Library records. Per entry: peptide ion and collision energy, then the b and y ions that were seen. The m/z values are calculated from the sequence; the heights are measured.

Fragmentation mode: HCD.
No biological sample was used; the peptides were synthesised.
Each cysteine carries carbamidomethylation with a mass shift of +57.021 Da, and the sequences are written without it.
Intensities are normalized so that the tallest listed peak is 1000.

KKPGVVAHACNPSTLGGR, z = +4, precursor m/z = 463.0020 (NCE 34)
(1162.615 10) b11,
(888.541 20) b9,
(817.504 20) b8,
(748.375 20) y15^2+,
(724.377 20) b14^2+,
(687.378 50) y7,
(680.445 20) b7,
(673.854 20) b13^2+,
(630.338 20) b12^2+,
(609.408 10) b6,
(590.326 180) y6,
(581.811 770) b11^2+,
(574.302 20) y17^3+,
(524.790 100) b10^2+,
(510.340 30) b5,
(503.294 1000) y5,
(444.774 50) b9^2+,
(409.256 30) b8^2+,
(402.246 560) y4,
(388.210 50) b11^3+,
(350.196 10) b10^3+,
(344.193 60) y7^2+,
(289.162 720) y3,
(257.197 240) b2,
(252.150 20) y5^2+,
(232.140 40) y2,
(201.627 50) y4^2+,
(175.119 130) y1,
(129.102 600) b2^2+

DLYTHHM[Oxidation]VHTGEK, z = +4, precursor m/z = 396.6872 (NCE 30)
(954.446 150) y8,
(817.387 160) y7,
(678.312 90) y11^2+,
(670.352 150) y6,
(596.780 340) y10^2+,
(571.283 420) y5,
(546.256 710) y9^2+,
(477.727 900) y8^2+,
(452.544 1000) y11^3+,
(434.225 740) y4,
(409.197 160) y7^2+,
(398.189 710) y10^3+,
(392.182 220) b3,
(384.175 160) b9^3+,
(364.507 680) y9^3+,
(335.680 30) y6^2+,
(333.177 340) y3,
(318.820 70) y8^3+,
(315.648 70) b5^2+,
(286.145 210) y5^2+,
(276.155 80) y2,
(229.118 310) b2,
(217.616 30) y4^2+,
(167.092 80) y3^2+,
(147.113 540) y1

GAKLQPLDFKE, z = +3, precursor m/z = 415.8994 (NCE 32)
(748.388 150) y6,
(651.335 150) y5,
(595.356 90) b6,
(538.251 610) y4,
(498.303 1000) b5,
(423.224 430) y3,
(374.697 190) y6^2+,
(370.245 520) b4,
(326.171 320) y5^2+,
(298.182 60) b6^2+,
(276.155 560) y2,
(257.161 130) b3,
(249.655 100) b5^2+,
(148.060 80) y1,
(129.066 130) b2

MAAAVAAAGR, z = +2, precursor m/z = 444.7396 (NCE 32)
(757.432 270) y9,
(686.394 660) y8,
(615.357 440) y7,
(544.320 540) y6,
(445.252 1000) y5,
(444.228 110) b5,
(374.215 250) y4,
(345.159 150) b4,
(303.178 70) y3,
(274.122 490) b3,
(272.664 20) y6^2+,
(232.140 30) y2,
(203.085 470) b2,
(175.119 90) y1

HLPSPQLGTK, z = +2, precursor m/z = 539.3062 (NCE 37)
(940.546 40) y9,
(827.462 550) y8,
(730.409 110) y7,
(660.346 20) b6,
(643.377 540) y6,
(546.325 30) y5,
(435.235 10) b4,
(418.266 200) y4,
(414.235 20) y8^2+,
(305.182 80) y3,
(251.150 1000) b2,
(248.160 30) y2,
(147.113 40) y1

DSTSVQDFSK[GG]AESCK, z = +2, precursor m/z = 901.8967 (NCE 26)
(1499.679 90) y12,
(1412.647 170) y11,
(1409.618 80) b12,
(1313.579 1000) y10,
(1280.575 60) b11,
(1209.538 90) b10,
(1185.521 760) y9,
(1070.494 490) y8,
(923.425 480) y7,
(880.368 90) b8,
(844.383 160) y14^2+,
(836.393 220) y6,
(800.867 310) y13^2+,
(750.343 330) y12^2+,
(733.300 120) b7,
(706.827 190) y11^2+,
(657.293 140) y10^2+,
(618.273 70) b6,
(594.255 350) y5,
(523.218 240) y4,
(490.214 160) b5,
(462.216 80) y7^2+,
(394.175 450) y3,
(391.146 170) b4,
(307.143 100) y2,
(304.114 60) b3,
(203.066 50) b2,
(147.113 40) y1